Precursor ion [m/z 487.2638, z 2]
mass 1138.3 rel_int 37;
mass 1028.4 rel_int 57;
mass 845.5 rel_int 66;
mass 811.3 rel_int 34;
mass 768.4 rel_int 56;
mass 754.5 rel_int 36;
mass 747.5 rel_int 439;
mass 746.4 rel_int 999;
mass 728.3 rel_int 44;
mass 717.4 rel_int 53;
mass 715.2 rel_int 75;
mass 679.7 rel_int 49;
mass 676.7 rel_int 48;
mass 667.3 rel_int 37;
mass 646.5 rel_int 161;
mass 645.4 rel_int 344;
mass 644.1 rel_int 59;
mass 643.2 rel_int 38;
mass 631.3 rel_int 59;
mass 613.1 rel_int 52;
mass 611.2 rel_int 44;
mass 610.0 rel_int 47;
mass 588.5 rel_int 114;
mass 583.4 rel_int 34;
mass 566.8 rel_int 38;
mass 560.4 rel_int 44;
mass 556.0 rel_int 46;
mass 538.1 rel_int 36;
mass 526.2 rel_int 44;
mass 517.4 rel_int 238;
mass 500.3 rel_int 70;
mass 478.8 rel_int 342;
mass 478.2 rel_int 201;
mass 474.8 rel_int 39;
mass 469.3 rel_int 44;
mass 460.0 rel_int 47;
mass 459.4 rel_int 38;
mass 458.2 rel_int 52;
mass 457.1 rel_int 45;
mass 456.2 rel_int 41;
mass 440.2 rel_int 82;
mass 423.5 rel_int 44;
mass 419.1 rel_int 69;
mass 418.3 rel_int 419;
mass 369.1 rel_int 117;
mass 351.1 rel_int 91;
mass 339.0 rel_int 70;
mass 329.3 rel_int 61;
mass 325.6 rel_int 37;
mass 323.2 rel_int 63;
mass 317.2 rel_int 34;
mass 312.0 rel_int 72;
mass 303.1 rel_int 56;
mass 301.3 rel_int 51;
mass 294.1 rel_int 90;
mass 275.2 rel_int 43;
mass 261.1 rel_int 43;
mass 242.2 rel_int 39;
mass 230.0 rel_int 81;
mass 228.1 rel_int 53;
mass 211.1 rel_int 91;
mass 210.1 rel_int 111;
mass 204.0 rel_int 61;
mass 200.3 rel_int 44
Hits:
1. QVTGAVGWR 99%
PTMs: none | Matched intensity: 55% | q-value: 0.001 | Protein's organism: Arabidopsis thaliana | Residues whose order the peaks leave open: G7-R9
Fragment annotation: 746.4 y_7, 747.5 y_7 M+1, 418.3 y_3, 645.4 y_6, 517.4 y_4, 478.2 prec-18^2, 646.5 y_6 M+1, 588.5 y_5, 210.1 b_2-18, 440.2 b_5-17, 500.3 y_4-17, 419.1 y_3 M+1, 845.5 y_8, 329.3 b_3, 301.3 a_3, 200.3 a_2

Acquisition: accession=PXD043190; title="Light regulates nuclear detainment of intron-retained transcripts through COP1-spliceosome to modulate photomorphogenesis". The biological material was derived from Arabidopsis thaliana. Cleavage enzyme: trypsin. Mass spectrometer: Orbitrap Fusion. Fragmentation method: HCD. The fragment scans are low resolution (about ±0.5 m/z).